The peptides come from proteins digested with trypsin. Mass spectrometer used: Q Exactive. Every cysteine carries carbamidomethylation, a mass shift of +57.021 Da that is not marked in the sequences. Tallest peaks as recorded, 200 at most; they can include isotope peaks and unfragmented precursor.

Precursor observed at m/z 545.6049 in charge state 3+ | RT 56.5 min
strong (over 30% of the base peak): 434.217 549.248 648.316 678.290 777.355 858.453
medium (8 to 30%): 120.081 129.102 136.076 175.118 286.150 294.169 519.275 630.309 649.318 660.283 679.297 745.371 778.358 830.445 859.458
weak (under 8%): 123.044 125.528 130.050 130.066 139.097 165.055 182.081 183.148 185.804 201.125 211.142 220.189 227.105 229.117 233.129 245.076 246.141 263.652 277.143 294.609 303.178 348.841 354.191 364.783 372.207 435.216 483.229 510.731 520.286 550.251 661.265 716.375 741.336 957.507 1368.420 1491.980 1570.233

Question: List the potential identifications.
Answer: {"KGWFEPLVEDMQR": "99%"}

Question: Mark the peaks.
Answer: y1 = 175.118, y2 = 303.178, y3 = 434.217, y4 = 549.248, y5 = 678.290, y6 = 777.355, b3 = 372.207, b4 = 519.275, b5 = 648.316, b6 = 745.371, b7 = 858.453, b8 = 957.507, y2-17 = 286.150, y5-18 = 660.283, y5-17 = 661.265, b3-18 = 354.191, b5-18 = 630.309, int VE-28 = 201.125, int EP = 227.105, int VE = 229.117, int ED = 245.076, F immonium = 120.081, y3 isotope = 435.216, y4 isotope = 550.251, b5 isotope = 649.318, y5 isotope = 679.297, y6 isotope = 778.358, b7 isotope = 859.458